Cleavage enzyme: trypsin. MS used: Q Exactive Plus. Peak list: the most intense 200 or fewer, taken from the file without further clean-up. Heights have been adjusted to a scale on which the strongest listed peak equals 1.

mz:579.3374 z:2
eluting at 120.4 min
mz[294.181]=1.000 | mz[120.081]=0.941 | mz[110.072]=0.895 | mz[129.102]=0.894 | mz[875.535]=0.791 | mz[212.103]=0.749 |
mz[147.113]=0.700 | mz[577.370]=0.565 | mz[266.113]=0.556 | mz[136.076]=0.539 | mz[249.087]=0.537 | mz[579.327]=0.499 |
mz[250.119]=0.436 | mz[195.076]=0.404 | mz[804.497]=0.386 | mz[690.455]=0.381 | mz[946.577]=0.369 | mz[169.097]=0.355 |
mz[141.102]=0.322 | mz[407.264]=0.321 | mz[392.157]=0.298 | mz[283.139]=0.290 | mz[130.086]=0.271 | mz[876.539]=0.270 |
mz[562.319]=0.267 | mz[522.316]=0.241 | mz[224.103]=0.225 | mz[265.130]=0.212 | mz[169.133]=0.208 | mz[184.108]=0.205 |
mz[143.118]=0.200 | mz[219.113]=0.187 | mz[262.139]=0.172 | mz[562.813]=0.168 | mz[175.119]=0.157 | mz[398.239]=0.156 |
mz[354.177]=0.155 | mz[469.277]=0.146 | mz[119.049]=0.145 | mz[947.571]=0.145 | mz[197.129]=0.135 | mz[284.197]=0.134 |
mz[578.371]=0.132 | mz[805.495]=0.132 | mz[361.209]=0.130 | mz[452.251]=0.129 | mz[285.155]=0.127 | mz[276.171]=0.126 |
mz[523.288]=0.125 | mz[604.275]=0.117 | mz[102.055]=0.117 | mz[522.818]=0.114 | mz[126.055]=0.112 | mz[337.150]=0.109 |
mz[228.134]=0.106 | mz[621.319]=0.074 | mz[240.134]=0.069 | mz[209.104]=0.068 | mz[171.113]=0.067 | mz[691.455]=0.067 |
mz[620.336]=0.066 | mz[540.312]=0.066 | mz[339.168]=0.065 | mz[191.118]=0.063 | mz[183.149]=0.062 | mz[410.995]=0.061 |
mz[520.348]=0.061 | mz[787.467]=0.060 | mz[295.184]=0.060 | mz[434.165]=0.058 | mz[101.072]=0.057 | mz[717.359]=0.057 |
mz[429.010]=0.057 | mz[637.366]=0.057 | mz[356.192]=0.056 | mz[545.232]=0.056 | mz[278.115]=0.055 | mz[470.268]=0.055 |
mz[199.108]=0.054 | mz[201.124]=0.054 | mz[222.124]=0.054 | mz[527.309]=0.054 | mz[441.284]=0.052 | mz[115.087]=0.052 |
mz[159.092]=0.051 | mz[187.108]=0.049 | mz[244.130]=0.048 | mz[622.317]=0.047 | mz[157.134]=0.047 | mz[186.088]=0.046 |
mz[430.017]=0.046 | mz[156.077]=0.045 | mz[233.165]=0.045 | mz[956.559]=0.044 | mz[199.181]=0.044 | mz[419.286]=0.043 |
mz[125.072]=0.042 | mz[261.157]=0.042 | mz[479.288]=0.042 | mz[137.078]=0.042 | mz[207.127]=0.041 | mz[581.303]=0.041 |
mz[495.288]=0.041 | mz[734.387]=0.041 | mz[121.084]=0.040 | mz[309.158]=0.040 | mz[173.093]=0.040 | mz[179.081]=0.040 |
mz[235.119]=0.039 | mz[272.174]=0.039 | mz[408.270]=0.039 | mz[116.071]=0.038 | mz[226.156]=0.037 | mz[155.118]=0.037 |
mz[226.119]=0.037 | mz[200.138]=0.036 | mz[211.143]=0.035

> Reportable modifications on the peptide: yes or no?
No modifications to list.

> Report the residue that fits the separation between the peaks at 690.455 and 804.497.
Observed 114.042, residue mass 114.043, matched to asparagine (N).

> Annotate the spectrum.
147.113 y1, 294.181 y2, 407.264 y3, 520.348 y4, 577.370 y5, 690.455 y6, 804.497 y7, 875.535 y8, 946.577 y9, 522.316 y10++, 212.103 b2, 283.139 b3, 354.177 b4, 581.303 b6, 129.102 y1-H2O, 130.086 y1-NH3, 276.171 y2-H2O, 787.467 y7-NH3, 195.076 b2-NH3, 265.130 b3-H2O, 266.113 b3-NH3, 337.150 b4-NH3, 734.387 b8-NH3, 184.108 a2, 141.102 int(PA-CO), 143.118 int(LG-CO), 169.097 int(PA), 171.113 int(LG), 186.088 int(AN), 200.138 int(NL-CO), 228.134 int(NL), 233.165 int(IF-CO), 240.134 int(PAA), 261.157 int(IF), 284.197 int(LGL), 285.155 int(NLG), 356.192 int(ANLG), 398.239 int(NLGL), 120.081 F immonium, 121.084 F immonium 13C, 295.184 y2 13C, 408.270 y3 13C, 522.818 y10++ 13C, 578.371 y5 13C, 691.455 y6 13C, 805.495 y7 13C, 876.539 y8 13C

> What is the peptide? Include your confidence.
NPAANLGLIFK
Confidence: 99%

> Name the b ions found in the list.
b2, b3, b4 and b6.

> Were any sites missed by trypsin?
Missed cleavages: none.

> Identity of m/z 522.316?
m/z 522.316 corresponds to y10++, i.e. the last 10 residues (PAANLGLIFK), charge 2+.